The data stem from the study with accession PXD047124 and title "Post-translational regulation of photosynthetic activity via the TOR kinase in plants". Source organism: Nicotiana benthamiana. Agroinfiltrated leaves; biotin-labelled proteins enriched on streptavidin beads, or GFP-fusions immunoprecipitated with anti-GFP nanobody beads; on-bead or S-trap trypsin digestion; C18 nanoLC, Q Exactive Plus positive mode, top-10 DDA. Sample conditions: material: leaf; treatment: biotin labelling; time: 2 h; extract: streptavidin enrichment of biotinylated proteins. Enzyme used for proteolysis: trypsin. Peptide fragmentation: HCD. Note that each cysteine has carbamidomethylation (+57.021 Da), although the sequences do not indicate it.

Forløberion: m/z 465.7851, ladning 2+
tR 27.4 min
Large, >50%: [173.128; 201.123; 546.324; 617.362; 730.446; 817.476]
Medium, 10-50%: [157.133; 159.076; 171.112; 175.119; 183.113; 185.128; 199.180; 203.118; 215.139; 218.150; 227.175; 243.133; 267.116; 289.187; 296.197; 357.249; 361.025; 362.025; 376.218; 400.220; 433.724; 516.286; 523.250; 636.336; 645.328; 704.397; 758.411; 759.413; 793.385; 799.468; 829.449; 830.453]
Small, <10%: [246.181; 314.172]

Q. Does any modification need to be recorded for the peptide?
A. No, nothing to report.

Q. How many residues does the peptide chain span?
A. The peptide has 10 residues.

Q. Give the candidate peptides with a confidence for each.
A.
#1 ISLAGLSAAK (99%)

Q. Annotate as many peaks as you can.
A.
- int. LA-CO, 157.133
- int. SA, 159.076
- int. GL, 171.112
- a2, 173.128
- b2-H2O, 183.113
- int. LA, 185.128
- b2, 201.123
- y2, 218.150
- y3, 289.187
- b3-H2O, 296.197
- y4, 376.218
- y6, 546.324
- y7, 617.362
- y8, 730.446
- y9-H2O, 799.468
- y9, 817.476

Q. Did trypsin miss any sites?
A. Zero.